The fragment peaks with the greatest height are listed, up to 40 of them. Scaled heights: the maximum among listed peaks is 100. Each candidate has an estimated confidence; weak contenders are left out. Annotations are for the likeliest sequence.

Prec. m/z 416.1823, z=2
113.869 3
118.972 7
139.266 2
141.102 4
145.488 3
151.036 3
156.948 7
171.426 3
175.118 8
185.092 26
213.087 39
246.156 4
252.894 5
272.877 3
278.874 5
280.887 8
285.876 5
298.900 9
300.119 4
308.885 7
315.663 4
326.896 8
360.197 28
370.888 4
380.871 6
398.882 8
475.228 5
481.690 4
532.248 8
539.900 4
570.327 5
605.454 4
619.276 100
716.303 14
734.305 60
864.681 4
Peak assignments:
- y1, 175.118
- a2, 185.092
- b2, 213.087
- y2, 246.156
- b3, 300.119
- y3, 360.197
- y4, 475.228
- y5, 532.248
- y6, 619.276
- y7-18, 716.303
- y7, 734.305
Best hit: PDSGDNAR [0.99]
Chemical formula: C31H50N12O15
Theoretical neutral mass: 830.3519 Da
Precursor error: -2.2 ppm
Matched intensity: 70%
Order not shown by the fragments: none

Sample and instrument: The sample originates from Homo sapiens. Fragmentation mode: HCD.